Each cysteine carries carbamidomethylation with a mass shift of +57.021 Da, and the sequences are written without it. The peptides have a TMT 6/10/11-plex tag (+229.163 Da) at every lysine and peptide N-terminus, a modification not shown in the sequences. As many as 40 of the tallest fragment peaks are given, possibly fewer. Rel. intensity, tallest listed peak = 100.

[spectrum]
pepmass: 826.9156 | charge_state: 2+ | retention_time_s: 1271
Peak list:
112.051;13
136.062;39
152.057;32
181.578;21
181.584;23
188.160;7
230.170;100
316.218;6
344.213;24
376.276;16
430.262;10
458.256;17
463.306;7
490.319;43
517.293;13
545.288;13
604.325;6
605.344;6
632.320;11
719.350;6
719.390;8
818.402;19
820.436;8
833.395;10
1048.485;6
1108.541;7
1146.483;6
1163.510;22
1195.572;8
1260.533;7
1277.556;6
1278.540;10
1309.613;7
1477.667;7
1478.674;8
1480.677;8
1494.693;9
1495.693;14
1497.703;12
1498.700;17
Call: NNSSSNTNDNK
Probability: 99%
Formula: C59[13C]8H111N19[15N]2O27
Matched intensity: 63%
Bond coverage: 10 of 10
Source protein: Uncharacterized protein (PF3D7_0318500, O77372)
Location: 2090-2100
Taxon: Plasmodium falciparum
Measured neutral mass: 1651.817 Da
Peaks accounted for: 376.276 (y1 +K), 490.319 (y2 +N), 605.344 (y3 +D), 719.390 (y4 +N), 820.436 (y5 +T), 1108.541 (y8 +SSN), 1195.572 (y9 +S), 1309.613 (y10 +N), 344.213 (b1 +N), 458.256 (b2 +N), 545.288 (b3 +S), 632.320 (b4 +S), 719.350 (b5 +S), 833.395 (b6 +N), 1048.485 (b8 +TN), 1163.510 (b9 +D), 1277.556 (b10 +N), 1146.483 (b9-NH3), 1260.533 (b10-NH3), 316.218 (a1), 430.262 (a2), 517.293 (a3), 604.325 (a4), 818.402 (prec-NH3^2), 230.170 (whole tag)

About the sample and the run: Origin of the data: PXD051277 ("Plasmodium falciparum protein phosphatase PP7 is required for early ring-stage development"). Sample organism: Plasmodium falciparum 3D7. Sample details: strain: 3D7 DiCre PP7-HA:loxP; material: schizonts (saponin-lysed parasite pellet); medium: RPMI 1640 with Albumax II in human erythrocytes; extract: SMOAC phosphopeptide enrichment, basic reversed-phase fractionation; tmt channels: vehicle (DMSO) vs rapamycin-induced PP7 disruption, 5 each; fraction: fraction 4. Cleavage enzyme: trypsin. Fragment spectra were generated by HCD and measured on Orbitrap Eclipse.